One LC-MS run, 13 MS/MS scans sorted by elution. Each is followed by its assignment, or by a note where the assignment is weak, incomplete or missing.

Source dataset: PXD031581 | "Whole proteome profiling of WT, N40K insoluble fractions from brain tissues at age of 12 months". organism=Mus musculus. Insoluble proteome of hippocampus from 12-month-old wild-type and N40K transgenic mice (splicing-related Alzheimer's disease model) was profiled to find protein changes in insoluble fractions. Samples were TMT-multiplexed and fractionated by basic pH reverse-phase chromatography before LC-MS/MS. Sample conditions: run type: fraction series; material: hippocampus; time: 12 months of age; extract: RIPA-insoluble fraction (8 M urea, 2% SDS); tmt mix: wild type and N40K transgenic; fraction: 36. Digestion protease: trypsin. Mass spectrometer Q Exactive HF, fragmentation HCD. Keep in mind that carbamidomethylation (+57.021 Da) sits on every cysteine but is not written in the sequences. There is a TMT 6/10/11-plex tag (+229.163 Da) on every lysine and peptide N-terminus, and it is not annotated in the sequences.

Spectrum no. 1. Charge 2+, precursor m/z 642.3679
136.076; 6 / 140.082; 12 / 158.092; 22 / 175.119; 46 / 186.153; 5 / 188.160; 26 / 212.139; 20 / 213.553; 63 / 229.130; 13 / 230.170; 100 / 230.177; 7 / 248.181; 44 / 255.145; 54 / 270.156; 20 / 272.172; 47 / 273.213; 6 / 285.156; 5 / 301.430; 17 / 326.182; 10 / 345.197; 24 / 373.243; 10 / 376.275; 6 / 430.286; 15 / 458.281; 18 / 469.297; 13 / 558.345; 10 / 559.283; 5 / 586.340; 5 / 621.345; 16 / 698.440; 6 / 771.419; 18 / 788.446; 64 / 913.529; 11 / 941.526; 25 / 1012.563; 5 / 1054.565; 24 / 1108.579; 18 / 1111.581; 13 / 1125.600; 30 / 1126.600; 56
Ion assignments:
- y1+, 175.119
- y2+, 272.172
- b4+, 586.340
- y1-NH3+, 158.092
- y2-NH3+, 255.145
- y3-NH3+, 326.182
- a4+, 558.345
- intact tag, 230.170
Putative IDs:
  GVAEAGRAAPR [80%]
  other [20%]

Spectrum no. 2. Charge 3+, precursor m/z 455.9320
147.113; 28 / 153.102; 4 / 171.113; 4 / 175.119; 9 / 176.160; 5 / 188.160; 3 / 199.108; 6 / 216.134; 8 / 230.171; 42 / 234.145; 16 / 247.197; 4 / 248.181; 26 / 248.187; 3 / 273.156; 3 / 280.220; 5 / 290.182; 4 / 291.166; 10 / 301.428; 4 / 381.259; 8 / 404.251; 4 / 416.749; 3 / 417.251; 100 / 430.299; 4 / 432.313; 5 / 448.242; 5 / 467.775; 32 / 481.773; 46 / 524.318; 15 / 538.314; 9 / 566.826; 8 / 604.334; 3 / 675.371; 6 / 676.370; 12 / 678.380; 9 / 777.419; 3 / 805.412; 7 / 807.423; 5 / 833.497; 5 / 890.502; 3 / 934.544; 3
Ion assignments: none made
Putative IDs: unidentified

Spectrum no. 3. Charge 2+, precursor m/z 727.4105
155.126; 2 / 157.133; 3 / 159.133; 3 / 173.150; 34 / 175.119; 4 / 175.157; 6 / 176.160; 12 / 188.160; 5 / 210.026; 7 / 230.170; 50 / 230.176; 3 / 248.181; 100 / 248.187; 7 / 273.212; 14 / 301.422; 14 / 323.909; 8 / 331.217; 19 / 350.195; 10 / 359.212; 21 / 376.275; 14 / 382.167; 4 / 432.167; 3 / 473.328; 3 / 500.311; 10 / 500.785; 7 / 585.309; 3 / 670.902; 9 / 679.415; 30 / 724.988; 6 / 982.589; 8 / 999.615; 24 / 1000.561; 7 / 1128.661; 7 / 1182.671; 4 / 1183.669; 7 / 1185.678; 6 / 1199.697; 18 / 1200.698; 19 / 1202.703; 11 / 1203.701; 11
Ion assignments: none made
Putative IDs: not identified

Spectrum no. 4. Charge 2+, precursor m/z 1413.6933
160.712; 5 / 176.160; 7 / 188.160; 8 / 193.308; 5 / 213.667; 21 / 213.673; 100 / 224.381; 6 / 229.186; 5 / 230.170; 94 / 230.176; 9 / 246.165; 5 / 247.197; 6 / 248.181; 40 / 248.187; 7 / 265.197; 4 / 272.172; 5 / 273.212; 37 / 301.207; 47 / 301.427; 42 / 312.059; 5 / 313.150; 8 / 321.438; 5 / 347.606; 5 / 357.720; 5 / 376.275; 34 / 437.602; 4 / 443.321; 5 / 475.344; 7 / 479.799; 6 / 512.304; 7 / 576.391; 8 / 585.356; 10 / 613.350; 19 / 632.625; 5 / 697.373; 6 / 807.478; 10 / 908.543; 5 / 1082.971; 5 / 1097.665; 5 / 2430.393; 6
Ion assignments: none made
Putative IDs: unknown

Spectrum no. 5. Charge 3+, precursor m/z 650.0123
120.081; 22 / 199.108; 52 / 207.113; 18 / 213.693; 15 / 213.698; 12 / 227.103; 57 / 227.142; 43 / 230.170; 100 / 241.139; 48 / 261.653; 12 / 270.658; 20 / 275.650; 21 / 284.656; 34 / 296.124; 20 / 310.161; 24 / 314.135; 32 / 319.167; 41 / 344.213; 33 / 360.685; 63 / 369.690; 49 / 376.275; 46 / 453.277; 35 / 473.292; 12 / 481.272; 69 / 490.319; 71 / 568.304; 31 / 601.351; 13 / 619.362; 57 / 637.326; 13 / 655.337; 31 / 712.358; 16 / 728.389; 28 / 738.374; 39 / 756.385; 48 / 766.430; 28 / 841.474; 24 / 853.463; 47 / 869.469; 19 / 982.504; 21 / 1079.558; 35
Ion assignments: none made
Putative IDs: no confident match

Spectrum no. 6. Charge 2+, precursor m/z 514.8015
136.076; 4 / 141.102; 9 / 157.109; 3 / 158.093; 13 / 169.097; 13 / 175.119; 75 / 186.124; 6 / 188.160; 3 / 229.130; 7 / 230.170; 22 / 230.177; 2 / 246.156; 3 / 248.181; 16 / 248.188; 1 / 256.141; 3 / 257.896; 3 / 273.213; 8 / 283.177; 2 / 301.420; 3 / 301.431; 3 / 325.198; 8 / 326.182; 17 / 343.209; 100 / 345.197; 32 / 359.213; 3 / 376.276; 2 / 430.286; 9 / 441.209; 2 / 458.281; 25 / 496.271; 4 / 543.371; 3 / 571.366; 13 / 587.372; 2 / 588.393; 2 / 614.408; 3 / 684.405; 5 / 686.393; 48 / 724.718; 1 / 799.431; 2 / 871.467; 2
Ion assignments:
- y1+, 175.119
- y2+, 246.156
- y3+, 343.209
- y6+, 684.405
- b1+, 345.197
- b2+, 458.281
- b3+, 571.366
- b4+, 686.393
- y1-H2O+, 157.109
- y1-NH3+, 158.093
- y2-NH3+, 229.130
- y3-H2O+, 325.198
- y3-NH3+, 326.182
- y4-NH3+, 441.209
- a2+, 430.286
- a3+, 543.371
- PA-CO internal, 141.102
- PA internal, 169.097
- intact tag, 230.170
Putative IDs:
  DLLDPAR [85%]
  other [15%]
Modified residues: only the fixed ones | Chemical formula: C42[13C]4H78N11[15N]O14 | Residues whose order the peaks leave open: none

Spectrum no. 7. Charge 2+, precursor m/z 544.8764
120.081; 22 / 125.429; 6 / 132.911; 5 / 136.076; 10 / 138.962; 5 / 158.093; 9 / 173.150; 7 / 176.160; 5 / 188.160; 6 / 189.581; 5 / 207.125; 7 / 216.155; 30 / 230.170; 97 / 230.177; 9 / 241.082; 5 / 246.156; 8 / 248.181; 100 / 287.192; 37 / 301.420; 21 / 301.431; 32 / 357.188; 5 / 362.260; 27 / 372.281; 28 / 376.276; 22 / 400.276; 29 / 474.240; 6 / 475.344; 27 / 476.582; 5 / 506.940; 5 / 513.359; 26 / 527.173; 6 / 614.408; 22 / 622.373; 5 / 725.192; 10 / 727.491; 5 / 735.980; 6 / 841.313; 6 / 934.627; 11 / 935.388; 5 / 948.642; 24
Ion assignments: none made
Putative IDs: no reliable match

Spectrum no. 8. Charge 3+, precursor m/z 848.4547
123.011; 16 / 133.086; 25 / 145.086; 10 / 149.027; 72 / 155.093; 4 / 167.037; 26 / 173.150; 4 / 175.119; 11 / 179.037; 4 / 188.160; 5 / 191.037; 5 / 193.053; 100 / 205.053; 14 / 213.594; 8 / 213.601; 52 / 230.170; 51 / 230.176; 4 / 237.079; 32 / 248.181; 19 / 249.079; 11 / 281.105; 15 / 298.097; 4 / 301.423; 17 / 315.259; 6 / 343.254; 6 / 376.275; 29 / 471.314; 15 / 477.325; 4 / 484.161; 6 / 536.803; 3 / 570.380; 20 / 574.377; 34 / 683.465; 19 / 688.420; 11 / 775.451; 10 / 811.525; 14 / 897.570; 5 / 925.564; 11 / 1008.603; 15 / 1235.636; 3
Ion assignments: none made
Putative IDs: none found

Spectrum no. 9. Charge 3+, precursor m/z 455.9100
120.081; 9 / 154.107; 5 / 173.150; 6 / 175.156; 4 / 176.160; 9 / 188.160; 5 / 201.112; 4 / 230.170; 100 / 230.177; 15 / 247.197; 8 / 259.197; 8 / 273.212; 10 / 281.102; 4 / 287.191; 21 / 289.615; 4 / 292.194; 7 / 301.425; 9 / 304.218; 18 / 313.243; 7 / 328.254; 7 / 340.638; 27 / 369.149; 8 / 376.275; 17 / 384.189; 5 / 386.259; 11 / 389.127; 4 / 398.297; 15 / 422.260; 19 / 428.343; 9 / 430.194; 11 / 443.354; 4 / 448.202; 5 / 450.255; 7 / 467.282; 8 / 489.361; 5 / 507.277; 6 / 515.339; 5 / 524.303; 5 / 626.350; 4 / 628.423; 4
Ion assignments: none made
Putative IDs: unidentified

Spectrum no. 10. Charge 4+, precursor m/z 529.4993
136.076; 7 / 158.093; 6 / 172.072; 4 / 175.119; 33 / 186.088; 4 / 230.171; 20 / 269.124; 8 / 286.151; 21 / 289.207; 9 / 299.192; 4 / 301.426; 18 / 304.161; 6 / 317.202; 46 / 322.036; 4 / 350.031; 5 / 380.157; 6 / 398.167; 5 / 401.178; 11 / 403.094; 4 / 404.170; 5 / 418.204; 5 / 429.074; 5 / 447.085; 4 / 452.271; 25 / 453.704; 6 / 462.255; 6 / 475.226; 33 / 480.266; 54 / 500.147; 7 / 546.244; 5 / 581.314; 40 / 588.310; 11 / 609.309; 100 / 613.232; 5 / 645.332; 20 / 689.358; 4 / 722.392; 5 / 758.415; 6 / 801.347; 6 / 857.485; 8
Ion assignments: none made
Putative IDs: no peptide assigned

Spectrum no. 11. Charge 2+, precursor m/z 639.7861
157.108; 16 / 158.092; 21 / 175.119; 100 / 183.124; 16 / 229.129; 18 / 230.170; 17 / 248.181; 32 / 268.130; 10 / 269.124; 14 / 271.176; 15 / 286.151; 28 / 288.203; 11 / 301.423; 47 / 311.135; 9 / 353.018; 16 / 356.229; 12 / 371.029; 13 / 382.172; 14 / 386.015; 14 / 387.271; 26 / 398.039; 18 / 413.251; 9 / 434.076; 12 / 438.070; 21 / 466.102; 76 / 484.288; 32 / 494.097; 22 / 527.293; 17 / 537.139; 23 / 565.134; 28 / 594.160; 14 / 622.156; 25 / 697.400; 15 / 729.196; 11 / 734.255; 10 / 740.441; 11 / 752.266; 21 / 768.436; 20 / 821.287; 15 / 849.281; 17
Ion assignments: none made
Putative IDs: unknown

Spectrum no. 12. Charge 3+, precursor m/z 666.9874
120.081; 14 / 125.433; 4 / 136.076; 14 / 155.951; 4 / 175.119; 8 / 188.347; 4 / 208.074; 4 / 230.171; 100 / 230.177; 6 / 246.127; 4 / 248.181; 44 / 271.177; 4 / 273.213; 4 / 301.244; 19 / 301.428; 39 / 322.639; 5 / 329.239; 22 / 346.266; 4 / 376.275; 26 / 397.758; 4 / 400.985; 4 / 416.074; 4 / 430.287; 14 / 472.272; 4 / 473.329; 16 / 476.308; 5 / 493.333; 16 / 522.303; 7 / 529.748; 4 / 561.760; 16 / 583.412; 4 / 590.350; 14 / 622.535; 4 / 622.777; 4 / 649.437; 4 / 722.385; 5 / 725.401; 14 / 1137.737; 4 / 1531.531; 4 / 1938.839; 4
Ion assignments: none made
Putative IDs: unidentified

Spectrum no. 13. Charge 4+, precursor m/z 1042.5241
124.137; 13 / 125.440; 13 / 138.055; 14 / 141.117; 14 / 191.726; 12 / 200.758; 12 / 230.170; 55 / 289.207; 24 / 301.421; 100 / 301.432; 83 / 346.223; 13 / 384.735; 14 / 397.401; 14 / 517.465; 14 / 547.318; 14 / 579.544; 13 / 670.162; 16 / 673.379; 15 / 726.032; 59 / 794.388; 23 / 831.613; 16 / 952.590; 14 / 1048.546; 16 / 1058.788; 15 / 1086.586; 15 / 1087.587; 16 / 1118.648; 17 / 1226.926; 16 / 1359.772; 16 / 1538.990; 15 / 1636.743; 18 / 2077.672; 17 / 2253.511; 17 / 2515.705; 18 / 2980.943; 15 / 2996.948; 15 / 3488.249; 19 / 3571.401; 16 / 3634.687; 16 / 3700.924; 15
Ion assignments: none made
Putative IDs: unidentified